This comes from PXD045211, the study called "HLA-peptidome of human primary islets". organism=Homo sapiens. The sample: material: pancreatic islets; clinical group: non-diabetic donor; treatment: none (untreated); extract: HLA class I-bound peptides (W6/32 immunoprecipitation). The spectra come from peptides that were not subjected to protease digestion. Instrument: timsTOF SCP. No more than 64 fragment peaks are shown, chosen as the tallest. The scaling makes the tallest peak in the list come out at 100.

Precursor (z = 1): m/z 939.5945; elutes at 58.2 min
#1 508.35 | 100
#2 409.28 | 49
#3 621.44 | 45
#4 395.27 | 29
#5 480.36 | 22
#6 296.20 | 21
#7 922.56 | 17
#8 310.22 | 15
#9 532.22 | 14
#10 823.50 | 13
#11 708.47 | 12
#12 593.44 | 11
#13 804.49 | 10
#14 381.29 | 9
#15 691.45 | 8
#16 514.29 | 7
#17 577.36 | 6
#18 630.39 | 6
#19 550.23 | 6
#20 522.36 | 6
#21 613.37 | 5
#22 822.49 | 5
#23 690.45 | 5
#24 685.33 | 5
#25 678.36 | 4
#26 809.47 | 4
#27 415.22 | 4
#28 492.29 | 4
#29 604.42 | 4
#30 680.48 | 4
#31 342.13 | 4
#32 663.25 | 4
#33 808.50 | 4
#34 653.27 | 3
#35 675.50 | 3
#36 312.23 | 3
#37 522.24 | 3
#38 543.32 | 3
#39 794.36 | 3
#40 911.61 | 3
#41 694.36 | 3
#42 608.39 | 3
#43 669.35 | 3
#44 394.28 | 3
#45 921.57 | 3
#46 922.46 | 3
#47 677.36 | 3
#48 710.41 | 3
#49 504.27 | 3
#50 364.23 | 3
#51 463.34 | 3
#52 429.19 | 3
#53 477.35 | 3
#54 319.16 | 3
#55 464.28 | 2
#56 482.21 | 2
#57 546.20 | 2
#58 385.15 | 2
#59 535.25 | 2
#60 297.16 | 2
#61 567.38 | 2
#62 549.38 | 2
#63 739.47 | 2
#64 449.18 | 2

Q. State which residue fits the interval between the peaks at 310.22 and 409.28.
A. Difference 99.06, in line with valine (V) (residue mass 99.07).

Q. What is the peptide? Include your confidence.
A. {"LPVVVISNV": "confident"}

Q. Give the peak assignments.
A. 508.35 (b5), 409.28 (b4), 621.44 (b6), 395.27 (int(PVVV)), 480.36 (a5), 296.20 (int(PVV)), 922.56 (p-NH3), 310.22 (b3), 708.47 (b7), 593.44 (a6), 804.49 (b8-H2O), 381.29 (a4), 514.29 (y5-NH3), 630.39 (y6), 613.37 (y6-NH3), 690.45 (b7-H2O), 415.22 (y4-NH3), 680.48 (a7), 808.50 (y8-H2O), 312.23 (int(VVI)), 921.57 (p-H2O), 319.16 (y3)

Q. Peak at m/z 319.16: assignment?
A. Peak m/z 319.16 -> y3: the last 3 residues (SNV), charge 1+.

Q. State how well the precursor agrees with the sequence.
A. Expected m/z 939.5873; deviation +7.6 ppm.